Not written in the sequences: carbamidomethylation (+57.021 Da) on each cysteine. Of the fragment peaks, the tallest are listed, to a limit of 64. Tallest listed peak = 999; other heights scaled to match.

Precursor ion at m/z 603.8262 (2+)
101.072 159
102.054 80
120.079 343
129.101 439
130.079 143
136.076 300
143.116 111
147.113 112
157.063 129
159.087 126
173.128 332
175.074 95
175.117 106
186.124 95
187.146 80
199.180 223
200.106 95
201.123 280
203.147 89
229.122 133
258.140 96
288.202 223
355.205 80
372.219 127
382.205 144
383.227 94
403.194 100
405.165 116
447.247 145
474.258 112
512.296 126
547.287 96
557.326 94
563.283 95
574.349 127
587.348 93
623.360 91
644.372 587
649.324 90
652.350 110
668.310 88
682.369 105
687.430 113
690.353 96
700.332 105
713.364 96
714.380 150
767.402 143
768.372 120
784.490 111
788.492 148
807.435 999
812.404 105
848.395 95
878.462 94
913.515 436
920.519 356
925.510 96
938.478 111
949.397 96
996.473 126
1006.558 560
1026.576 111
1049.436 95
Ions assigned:
* 101.072 = a2
* 136.076 = immonium Y
* 175.117 = y1
* 200.106 = b3
* 288.202 = y2
* 382.205 = b5-H2O
* 474.258 = y4
* 563.283 = b6
* 587.348 = y5
* 644.372 = y6
* 807.435 = y7
* 920.519 = y8
Top candidate: AGASLYGIADLR
Estimated probability: 99%
Next best: none
Modified residues: none | Theoretical neutral mass: 1205.6404 Da | Error: -2.1 ppm | Share of listed intensity explained: 30% | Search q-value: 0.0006 | Measured neutral mass: 1205.638 Da

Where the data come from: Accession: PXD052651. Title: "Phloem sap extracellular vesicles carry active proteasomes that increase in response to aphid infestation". Source organism: Cucumis melo var. momordica. Recorded for this sample: material: phloem sap extracellular vesicles. Digestion: trypsin. Instrument for these spectra: TripleTOF 5600.